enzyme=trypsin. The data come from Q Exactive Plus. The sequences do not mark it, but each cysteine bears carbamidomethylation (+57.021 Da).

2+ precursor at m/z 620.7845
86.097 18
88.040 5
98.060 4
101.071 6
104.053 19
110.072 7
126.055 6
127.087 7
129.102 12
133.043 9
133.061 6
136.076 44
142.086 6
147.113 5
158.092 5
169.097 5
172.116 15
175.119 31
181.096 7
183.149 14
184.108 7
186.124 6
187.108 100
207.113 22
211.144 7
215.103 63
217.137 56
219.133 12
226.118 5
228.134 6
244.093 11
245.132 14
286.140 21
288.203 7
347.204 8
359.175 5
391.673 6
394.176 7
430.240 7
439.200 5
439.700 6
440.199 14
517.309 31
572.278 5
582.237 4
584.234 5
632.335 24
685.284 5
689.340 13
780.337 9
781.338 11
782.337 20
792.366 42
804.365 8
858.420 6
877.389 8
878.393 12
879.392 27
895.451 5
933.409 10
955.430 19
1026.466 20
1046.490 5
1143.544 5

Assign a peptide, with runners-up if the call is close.
DVAYCDTQLR
Chance of being right: 99%

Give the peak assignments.
immonium L/I (86.097), a1+ (88.040), immonium Q (101.071), immonium C(cam) (133.043), immonium Y (136.076), y1-NH3+ (158.092), y1+ (175.119), a2+ (187.108), b2+ (215.103), b3+ (286.140), y2+ (288.203), y4+ (517.309), y5+ (632.335), y6+ (792.366), y7+ (955.430), y8+ (1026.466)